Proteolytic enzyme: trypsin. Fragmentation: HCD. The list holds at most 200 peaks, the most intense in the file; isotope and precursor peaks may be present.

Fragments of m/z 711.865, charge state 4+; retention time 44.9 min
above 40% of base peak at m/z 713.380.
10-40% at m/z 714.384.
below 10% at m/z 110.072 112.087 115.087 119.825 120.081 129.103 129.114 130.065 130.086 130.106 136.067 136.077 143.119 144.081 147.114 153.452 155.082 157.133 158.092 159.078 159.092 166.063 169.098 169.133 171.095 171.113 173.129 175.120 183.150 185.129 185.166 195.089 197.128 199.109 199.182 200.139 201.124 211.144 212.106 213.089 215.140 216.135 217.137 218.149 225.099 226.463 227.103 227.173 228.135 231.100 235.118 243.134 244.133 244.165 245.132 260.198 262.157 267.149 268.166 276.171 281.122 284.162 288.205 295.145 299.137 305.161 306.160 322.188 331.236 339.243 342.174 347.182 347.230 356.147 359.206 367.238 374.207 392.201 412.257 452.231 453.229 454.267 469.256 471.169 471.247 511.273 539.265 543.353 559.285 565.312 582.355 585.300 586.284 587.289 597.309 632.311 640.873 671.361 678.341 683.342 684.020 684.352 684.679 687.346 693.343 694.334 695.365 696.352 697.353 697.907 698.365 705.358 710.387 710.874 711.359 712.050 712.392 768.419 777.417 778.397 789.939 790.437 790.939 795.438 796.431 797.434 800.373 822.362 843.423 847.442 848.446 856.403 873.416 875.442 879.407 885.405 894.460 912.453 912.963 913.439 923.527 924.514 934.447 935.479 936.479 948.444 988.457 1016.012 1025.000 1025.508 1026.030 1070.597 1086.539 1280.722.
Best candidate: KAAGEEPLPEEDPSNPIFKPLPEPSR
Reliability: very high, 99%
Other contenders: n/a
Modified residues: none | Formula: C127H198N32O42 | Explained intensity: 11% | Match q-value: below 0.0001 | Order not fixed by the main ion series: K1-A2, A3-E6, P9-E11, P13-S14, P16-I17, P20-L21, P22-E23
Ion assignments: [(175.120, "y1"), (262.157, "y2"), (359.206, "y3"), (585.300, "y5"), (795.438, "y7"), (923.527, "y8"), (1070.597, "y9"), (1280.722, "y11"), (640.873, "y11(2+)"), (697.907, "y12(2+)"), (789.939, "y14(2+)"), (847.442, "y15(2+)"), (565.312, "y15(3+)"), (1025.000, "y18(2+)"), (200.139, "b2"), (586.284, "b6"), (683.342, "b7"), (342.174, "b7(2+)"), (796.431, "b8"), (684.020, "b19(3+)"), (158.092, "y1-NH3"), (777.417, "y7-H2O"), (1016.012, "y18-H2O(2+)"), (778.397, "b8-H2O"), (879.407, "b17-NH3(2+)"), (299.137, "internal-PSN"), (356.147, "internal-EEP"), (112.087, "immonium R-NH3"), (120.081, "immonium F"), (129.114, "immonium R"), (587.289, "b6 iso1"), (684.352, "b19(3+) iso1"), (790.437, "y14(2+) iso1"), (790.939, "y14(2+) iso2"), (797.434, "b8 iso1"), (1025.508, "y18(2+) iso1")]